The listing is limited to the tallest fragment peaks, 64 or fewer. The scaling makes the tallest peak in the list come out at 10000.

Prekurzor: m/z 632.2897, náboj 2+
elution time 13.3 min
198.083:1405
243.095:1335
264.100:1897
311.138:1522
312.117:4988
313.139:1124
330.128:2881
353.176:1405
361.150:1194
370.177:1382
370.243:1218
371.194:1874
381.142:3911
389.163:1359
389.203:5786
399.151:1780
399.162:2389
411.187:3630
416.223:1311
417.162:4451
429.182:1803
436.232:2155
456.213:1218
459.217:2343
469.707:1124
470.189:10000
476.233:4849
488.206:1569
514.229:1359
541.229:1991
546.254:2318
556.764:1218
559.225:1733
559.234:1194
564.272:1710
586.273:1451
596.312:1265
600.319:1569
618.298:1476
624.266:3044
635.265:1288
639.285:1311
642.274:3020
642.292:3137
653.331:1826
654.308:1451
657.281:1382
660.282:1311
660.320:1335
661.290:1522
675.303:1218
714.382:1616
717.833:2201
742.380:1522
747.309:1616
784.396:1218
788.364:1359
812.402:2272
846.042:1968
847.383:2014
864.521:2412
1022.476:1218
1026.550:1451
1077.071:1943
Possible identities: {"(ac)-AESSAATQSPSVS": "near certain"}
Modified residues: acetylation on the N-terminus
Calculated monoisotopic mass: 1262.5626 Da
Organism: Mus musculus
Residues whose order the peaks leave open: A1-E2, P10-S13
Fragment annotation:
- 243.10: b2
- 312.12: b3-H2O
- 330.13: b3
- 371.19: y4-H2O
- 389.16: a4
- 389.20: y4
- 399.15: b4-H2O
- 417.16: b4
- 470.19: b5-H2O
- 476.23: y5
- 541.23: b6-H2O
- 559.23: b6
- 642.27: b7-H2O
- 660.28: b7

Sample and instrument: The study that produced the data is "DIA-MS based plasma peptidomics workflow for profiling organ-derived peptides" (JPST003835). The sample was prepared from Mus musculus. Recorded for this sample: material: pancreas; extract: endogenous peptide extract. Protease digestion: not performed. The spectra were recorded on timsTOF HT.